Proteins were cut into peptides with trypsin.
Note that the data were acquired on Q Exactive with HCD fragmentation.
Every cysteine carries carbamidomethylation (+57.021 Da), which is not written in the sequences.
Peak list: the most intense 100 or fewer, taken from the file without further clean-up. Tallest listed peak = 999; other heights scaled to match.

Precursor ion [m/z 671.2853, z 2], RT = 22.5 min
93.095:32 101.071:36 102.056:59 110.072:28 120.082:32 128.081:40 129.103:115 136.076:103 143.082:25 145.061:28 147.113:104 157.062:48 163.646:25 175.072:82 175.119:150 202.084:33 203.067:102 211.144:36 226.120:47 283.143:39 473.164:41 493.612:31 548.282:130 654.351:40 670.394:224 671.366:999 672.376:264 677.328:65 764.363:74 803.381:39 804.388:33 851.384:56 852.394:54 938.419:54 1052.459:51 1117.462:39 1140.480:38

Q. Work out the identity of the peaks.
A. y1 +R at 175.12 | y4 +PFE at 548.28 | y5 +E at 677.33 | y6 +S at 764.36 | y7 +S at 851.38 | y8 +S at 938.42 | y10 +GG at 1052.46 | b2 +SD at 203.07 | b6-18 at 473.16 | a2 at 175.07 | int. SG at 145.06 | int. SGG at 202.08 | imm(E) at 102.06 | imm(F) at 120.08 | y7 M+1 at 852.39

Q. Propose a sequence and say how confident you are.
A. SDSGGSSSEPFER (confidence 0.99)

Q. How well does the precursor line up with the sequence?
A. m/z (calc) = 671.2813; error = +6.0 ppm.